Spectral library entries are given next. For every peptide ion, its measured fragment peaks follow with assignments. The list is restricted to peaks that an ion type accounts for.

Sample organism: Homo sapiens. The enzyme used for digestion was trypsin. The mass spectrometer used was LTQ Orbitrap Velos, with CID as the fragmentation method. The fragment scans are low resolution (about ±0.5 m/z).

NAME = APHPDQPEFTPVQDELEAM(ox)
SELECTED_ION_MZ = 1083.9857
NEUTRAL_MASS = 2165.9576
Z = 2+
  moz 646.24; intensity 18; label b6
  moz 851.31; intensity 13; label y7
  moz 901.60; intensity 23; label b16++
  moz 966.14; intensity 83; label b17++
  moz 1001.68; intensity 100; label b18++
  moz 1019.40; intensity 40; label b9
  moz 1020.49; intensity 19; label b9 isotope
  moz 1047.44; intensity 81; label y9
  moz 1048.46; intensity 38; label y9 isotope
  moz 1102.43; intensity 30; label b10-H2O
  moz 1103.51; intensity 17; label b10-H2O isotope
  moz 1120.48; intensity 89; label b10
  moz 1121.48; intensity 51; label b10 isotope
  moz 1148.44; intensity 26; label y10
  moz 1149.53; intensity 13; label y10 isotope
  moz 1316.64; intensity 31; label b12
  moz 1317.60; intensity 19; label b12 isotope
  moz 1444.69; intensity 25; label b13
  moz 1445.67; intensity 17; label b13 isotope
  moz 1521.63; intensity 22; label y13
  moz 1522.69; intensity 14; label y13 isotope
  moz 1559.72; intensity 13; label b14
  moz 1688.78; intensity 16; label b15
  moz 1801.90; intensity 23; label b16
  moz 1802.88; intensity 21; label b16 isotope
//
Estimated probability: 0.99